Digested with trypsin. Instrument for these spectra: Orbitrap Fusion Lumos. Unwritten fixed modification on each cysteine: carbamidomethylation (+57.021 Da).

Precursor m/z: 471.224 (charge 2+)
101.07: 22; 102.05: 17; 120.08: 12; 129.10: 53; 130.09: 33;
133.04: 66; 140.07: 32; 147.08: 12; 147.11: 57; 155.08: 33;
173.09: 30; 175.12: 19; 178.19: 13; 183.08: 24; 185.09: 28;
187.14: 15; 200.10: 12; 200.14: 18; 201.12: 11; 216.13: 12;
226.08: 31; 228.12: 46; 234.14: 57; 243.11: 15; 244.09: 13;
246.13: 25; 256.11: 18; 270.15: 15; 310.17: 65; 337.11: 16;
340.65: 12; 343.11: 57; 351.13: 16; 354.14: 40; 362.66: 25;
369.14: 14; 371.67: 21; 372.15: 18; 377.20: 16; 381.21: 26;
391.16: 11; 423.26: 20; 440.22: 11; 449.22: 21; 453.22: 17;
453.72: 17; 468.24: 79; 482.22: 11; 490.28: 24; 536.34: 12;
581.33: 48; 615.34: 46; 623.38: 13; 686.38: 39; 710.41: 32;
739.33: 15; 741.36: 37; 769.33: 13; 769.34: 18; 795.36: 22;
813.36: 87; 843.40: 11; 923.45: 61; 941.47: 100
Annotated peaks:
a1	102.05
immonium F	120.08
y1-H2O	129.10
y1-NH3	130.09
immonium C(cam)	133.04
y1	147.11
a2	173.09
b2-H2O	183.08
y2-H2O	216.13
y2	234.14
b3-H2O	343.11
y3	381.21
y4	468.24
y5	581.33
y6	741.36
Putative peptide: EACLSFSK (confidence 99%)
Chemical formula: C40H64N10O14S; Share of listed intensity explained: 33%; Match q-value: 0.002; Neutral mass: 940.433 Da; Residues the ladder does not order: E1-A2